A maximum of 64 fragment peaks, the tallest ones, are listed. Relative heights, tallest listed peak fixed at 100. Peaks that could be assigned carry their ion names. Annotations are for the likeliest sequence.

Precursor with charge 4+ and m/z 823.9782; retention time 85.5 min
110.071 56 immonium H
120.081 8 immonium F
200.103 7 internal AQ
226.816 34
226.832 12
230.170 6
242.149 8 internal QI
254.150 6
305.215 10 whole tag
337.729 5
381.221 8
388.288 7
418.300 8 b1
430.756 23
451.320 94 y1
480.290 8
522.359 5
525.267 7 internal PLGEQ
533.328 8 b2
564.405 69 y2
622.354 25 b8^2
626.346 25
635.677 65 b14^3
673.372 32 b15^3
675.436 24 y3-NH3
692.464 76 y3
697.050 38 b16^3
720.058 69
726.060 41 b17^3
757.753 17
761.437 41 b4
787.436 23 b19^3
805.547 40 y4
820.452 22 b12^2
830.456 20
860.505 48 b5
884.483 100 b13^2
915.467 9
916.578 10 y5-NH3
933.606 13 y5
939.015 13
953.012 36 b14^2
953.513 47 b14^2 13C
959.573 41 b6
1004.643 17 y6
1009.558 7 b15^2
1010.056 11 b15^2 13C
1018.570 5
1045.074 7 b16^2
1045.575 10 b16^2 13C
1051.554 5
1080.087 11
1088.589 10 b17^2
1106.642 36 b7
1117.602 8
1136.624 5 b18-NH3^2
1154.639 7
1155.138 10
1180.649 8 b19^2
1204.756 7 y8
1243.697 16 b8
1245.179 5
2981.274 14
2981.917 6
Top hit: (+304.21)-IDEVVVFHPLGEQHIASIAQIQLK(+304.21) (prob. 99%)
PTMs: a TMTpro tag on the N-terminus and a TMTpro tag on K24
Molecular formula: C139[13C]14H248N34[15N]4O41
Calculated mass: 3291.8840 Da
Mass error: -0.1 ppm

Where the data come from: Digestion: trypsin. Instrument for these spectra: Orbitrap Fusion Lumos.